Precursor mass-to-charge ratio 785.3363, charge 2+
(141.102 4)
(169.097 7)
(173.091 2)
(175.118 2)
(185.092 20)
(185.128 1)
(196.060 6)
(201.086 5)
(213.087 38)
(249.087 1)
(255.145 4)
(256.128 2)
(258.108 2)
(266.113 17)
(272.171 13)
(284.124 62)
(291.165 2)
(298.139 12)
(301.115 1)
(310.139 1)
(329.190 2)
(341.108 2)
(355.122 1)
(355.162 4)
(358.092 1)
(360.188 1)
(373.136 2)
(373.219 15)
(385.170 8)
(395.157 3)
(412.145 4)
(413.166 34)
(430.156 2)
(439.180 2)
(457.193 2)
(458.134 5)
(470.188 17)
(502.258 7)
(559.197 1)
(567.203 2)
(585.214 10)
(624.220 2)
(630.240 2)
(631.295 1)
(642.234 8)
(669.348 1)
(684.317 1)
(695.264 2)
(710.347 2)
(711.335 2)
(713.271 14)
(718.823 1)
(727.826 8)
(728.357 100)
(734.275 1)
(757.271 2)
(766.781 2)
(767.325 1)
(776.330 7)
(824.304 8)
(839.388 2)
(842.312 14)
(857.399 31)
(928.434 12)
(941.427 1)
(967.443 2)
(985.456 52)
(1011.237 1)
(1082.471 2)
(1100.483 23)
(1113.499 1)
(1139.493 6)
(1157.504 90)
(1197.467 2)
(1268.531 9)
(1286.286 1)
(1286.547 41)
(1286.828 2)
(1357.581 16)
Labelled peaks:
141.102,int. PA-CO
169.097,int. PA
173.091,int. AE-CO
175.118,y1
185.092,a2
201.086,int. AE
213.087,b2
255.145,y2-NH3
256.128,a3
258.108,int. AEG
266.113,b3-H2O
272.171,y2
284.124,b3
298.139,int. PAE
301.115,int. GDGA
355.162,int. PAEG
373.136,int. AEGD
373.219,y3
385.170,a4
395.157,b4-H2O
413.166,b4
457.193,int. PEET
470.188,b5
502.258,y4
567.203,b6-H2O
585.214,b6
624.220,b7-H2O
642.234,b7
695.264,b8-H2O
710.347,y6-H2O
711.335,y6-NH3
713.271,b8
718.823,y14-H2O(2+)
727.826,y14(2+)
728.357,y6
776.330,prec-H2O(2+)
824.304,b9-H2O
839.388,y7-H2O
842.312,b9
857.399,y7
928.434,y8
967.443,y9-H2O
985.456,y9
1082.471,y10-H2O
1100.483,y10
1139.493,y11-H2O
1157.504,y11
1268.531,y12-H2O
1286.547,y12
1357.581,y13
Assignment: DPAEGDGAQ[+0.9840]PEETPR
Certainty: very high, 99%
Modified residues: deamidation on Q9
Precursor mass error: -0.6 ppm
Species: Homo sapiens
Order taken from the database: P10-E11

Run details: Source organism: Homo sapiens. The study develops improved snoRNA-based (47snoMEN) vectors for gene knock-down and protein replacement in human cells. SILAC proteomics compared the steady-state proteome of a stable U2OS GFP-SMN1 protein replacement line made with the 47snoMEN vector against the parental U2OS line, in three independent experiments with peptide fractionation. Sample details: strain: U2OS; material: whole cell lysate; method: SILAC (light vs heavy arginine), Q Exactive Top10 DDA. Enzymatic digestion was performed using trypsin. Fragmented by HCD.